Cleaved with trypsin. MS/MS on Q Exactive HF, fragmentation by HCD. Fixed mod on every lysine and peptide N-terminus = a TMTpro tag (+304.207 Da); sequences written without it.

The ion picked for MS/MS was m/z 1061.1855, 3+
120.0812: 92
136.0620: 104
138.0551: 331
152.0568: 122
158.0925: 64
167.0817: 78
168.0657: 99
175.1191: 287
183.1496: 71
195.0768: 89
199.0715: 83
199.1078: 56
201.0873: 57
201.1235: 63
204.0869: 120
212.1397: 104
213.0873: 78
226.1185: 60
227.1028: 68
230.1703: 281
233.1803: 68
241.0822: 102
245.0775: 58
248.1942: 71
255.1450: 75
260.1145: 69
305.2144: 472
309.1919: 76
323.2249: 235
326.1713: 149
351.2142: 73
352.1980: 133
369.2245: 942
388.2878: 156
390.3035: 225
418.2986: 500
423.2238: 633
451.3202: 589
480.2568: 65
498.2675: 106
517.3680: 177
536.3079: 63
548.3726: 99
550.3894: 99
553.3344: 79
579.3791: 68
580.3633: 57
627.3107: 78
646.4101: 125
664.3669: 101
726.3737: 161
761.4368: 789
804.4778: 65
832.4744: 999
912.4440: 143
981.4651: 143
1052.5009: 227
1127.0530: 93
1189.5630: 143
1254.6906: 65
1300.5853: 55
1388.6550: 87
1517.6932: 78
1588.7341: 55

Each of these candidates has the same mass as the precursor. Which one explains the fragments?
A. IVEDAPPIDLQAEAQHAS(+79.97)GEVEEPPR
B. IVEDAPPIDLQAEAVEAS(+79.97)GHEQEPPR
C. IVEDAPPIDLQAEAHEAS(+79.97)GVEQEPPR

A fits best. The counts of b and y ions that match are 12 for A, 9 for B and 9 for C.

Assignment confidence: very high
Assignments: 832.4744 is b5, 369.2245 is y3, 761.4368 is b4, 423.2238 is PPID internal, 418.2986 is b1, 305.2144 is intact tag, 175.1191 is y1, 1052.5009 is y10-H3PO4, 390.3035 is a1, 517.3680 is b2, 726.3737 is y6, 326.1713 is PID internal, 1189.5630 is y11-H3PO4, 981.4651 is y9-H3PO4, 912.4440 is y8, 352.1980 is y3-NH3, 646.4101 is b3, 498.2675 is y4, 664.3669 is PPIDLQ internal, 1127.0530 is b18-NH3 2+, 1388.6550 is y13-H3PO4, 1517.6932 is y14-H3PO4, 627.3107 is y5, 255.1450 is y2-NH3, 351.2142 is y3-H2O, 227.1028 is EP internal, 1254.6906 is b9, 804.4778 is a5, 480.2568 is y4-H2O, 158.0925 is y1-NH3, 536.3079 is PPIDL internal, 245.0775 is ED internal, 201.0873 is AE internal, 199.1078 is EP-CO internal, 1588.7341 is y15-H3PO4